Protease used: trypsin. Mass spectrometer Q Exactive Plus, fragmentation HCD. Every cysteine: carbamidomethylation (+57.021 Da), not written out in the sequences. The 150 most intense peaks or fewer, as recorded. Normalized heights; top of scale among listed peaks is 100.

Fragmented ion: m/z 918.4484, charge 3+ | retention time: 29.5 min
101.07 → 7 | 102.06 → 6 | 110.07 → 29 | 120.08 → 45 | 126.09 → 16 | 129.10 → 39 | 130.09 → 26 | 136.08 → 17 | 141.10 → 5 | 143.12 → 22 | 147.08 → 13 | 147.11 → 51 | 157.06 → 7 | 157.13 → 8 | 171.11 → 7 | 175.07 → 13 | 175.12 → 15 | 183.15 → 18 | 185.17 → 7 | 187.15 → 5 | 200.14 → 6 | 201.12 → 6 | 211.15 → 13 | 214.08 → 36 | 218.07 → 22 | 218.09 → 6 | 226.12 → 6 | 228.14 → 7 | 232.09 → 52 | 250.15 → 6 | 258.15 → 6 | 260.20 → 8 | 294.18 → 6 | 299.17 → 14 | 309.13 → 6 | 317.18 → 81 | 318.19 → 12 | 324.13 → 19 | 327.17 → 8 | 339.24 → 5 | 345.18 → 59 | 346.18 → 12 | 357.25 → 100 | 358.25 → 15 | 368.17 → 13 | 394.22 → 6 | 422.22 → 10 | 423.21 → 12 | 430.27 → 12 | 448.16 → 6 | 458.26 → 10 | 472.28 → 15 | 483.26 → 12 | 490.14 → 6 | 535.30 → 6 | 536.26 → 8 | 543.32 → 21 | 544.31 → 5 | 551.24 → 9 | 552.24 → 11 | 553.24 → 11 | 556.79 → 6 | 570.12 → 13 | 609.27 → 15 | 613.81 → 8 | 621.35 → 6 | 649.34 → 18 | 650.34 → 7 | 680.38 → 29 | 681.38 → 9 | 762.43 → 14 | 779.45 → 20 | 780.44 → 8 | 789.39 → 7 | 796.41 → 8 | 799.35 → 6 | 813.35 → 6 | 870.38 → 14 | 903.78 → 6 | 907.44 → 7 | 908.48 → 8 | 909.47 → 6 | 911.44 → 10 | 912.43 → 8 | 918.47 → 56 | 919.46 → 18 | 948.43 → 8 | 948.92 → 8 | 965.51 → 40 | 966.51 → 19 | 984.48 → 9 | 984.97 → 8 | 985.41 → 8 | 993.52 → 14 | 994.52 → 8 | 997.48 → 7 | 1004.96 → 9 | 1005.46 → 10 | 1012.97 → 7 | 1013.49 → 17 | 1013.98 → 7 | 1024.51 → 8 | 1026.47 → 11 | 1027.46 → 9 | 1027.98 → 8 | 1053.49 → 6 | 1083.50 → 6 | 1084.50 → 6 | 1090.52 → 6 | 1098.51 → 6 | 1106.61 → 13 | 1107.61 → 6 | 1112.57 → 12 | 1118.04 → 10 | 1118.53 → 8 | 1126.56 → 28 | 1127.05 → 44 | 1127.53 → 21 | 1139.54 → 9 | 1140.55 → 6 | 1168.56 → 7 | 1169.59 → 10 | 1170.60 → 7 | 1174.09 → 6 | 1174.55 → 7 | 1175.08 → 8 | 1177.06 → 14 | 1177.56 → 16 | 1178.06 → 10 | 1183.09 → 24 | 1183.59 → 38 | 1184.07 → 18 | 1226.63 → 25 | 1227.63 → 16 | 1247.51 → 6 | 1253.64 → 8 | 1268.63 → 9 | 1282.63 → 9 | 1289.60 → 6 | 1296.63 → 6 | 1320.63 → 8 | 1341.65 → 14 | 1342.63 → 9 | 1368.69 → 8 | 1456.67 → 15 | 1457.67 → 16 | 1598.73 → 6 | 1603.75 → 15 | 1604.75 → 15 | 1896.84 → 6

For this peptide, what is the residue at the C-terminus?
Lysine, symbol K.

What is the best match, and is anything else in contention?
1. SSGIIGK(+86.00)GHNIFDDGGFGEVHADPIK (probable)

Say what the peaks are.
102.06 -> imm(E), 110.07 -> imm(H), 120.08 -> imm(F), 129.10 -> y1-H2O, 130.09 -> y1-NH3, 143.12 -> internal GI-CO, 147.08 -> a2, 147.11 -> y1, 157.06 -> b2-H2O, 171.11 -> internal GI, 175.07 -> b2, 183.15 -> internal PI-CO, 200.14 -> internal NI-CO, 211.15 -> internal PI, 214.08 -> b3-H2O, 228.14 -> internal NI, 232.09 -> b3, 258.15 -> internal SGI, 260.20 -> y2, 309.13 -> internal GHN, 317.18 -> a4, 318.19 -> a4 isotope, 324.13 -> internal HAD, 327.17 -> b4-H2O, 339.24 -> y3-H2O, 345.18 -> b4, 346.18 -> b4 isotope, 357.25 -> y3, 358.25 -> y3 isotope, 422.22 -> internal GHNI, 423.21 -> internal GEVH, 430.27 -> a5, 458.26 -> b5, 472.28 -> y4, 483.26 -> y9++, 543.32 -> y5, 544.31 -> y5 isotope, 556.79 -> y10++, 613.81 -> y12++, 649.34 -> b12++, 680.38 -> y6, 681.38 -> y6 isotope, 779.45 -> y7, 780.44 -> y7 isotope, 908.48 -> y8, 965.51 -> y9, 966.51 -> y9 isotope, 984.48 -> y18++, 984.97 -> y18++ isotope, 1112.57 -> y10, 1139.54 -> y21-H2O++, 1169.59 -> y11, 1170.60 -> y11 isotope, 1226.63 -> y12, 1227.63 -> y12 isotope, 1341.65 -> y13, 1342.63 -> y13 isotope, 1456.67 -> y14, 1457.67 -> y14 isotope, 1603.75 -> y15, 1604.75 -> y15 isotope

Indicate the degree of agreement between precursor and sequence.
The m/z should be 918.4437 in theory, so the error is +5.1 ppm.